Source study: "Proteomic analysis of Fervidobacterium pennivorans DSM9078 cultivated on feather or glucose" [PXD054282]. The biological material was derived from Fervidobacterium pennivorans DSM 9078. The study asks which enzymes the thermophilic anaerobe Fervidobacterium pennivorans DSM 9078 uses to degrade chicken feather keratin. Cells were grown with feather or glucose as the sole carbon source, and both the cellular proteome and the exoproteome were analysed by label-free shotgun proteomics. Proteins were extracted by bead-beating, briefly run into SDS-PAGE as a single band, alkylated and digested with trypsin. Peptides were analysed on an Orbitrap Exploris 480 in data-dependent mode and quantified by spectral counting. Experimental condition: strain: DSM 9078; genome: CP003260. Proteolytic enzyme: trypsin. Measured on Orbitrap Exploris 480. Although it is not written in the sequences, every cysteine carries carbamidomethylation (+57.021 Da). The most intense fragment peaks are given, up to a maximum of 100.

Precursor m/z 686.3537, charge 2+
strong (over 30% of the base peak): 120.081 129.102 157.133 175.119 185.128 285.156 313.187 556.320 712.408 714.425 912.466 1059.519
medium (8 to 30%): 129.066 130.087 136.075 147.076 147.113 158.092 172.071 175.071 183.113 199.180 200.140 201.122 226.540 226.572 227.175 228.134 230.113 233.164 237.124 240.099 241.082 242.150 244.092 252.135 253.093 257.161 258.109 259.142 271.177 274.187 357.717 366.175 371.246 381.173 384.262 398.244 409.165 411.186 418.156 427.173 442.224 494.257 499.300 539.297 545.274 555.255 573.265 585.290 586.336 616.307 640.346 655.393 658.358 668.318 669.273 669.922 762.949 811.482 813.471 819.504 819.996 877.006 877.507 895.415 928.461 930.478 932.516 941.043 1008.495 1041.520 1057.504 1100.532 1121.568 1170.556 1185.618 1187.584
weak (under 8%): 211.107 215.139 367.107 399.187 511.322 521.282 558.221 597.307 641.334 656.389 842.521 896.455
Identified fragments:
- y1 +R, 175.119
- y2 +V, 274.187
- y5 +PGA, 499.300
- y6 +G, 556.320
- y7 +V, 655.393
- y8 +G, 712.408
- y9 +W[Dioxidation], 930.478
- y10 +E, 1059.519
- y11 +Q, 1187.584
- b2 +AI, 185.128
- b3 +Q, 313.187
- b4 +E, 442.224
- y1-NH3, 158.092
- y2-NH3, 257.161
- y6-NH3, 539.297
- y10-H2O, 1041.520
- y11-NH3, 1170.556
- y11-H2O++, 585.290
- a2, 157.133
- int. GAV, 228.134
Best hit: AIQEW[Dioxidation]GVGPGAVR (0.90)
Mods: dioxidation on W5
Elemental formula: C60H94N18O19
Monoisotopic mass: 1370.6943 Da
Matched intensity: 33%
From protein: 8-amino-7-ketopelargonate synthase (Ferpe_1636, H9UDV1)
Protein's organism: Fervidobacterium pennivorans
Measured neutral mass: 1370.693 Da
Order not fixed by the main ion series: A1-I2, P9-A11